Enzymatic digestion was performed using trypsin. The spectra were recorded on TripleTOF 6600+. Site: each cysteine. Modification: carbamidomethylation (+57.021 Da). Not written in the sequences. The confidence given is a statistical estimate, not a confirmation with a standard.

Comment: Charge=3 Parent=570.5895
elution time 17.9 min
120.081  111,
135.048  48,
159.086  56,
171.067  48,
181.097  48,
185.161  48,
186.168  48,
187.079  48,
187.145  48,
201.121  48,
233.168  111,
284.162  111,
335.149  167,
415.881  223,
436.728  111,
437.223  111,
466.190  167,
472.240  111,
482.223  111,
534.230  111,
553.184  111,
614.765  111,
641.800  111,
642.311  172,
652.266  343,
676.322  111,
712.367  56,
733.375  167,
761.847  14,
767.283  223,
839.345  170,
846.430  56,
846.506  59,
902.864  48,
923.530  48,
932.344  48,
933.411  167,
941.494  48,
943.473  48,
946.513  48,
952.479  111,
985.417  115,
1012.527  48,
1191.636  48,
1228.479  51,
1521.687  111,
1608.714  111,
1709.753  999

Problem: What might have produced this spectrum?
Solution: {"TSGHVDKFADWMCR": "confident, 99%"}

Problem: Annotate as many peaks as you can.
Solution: 120.08 (imm(F)); 335.15 (y2); 466.19 (y3); 472.24 (b9++); 614.77 (y9++); 652.27 (y4); 767.28 (y5); 943.47 (b9); 985.42 (y7); 1521.69 (y12); 1608.71 (y13); 1709.75 (p)

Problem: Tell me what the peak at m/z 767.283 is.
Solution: That's y5 at m/z 767.283, in other words the last 5 residues (DWMCR), charge 1+.

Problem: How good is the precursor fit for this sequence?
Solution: The m/z calculates to 570.5889, so the error is +1.0 ppm.

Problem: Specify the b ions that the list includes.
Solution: b9.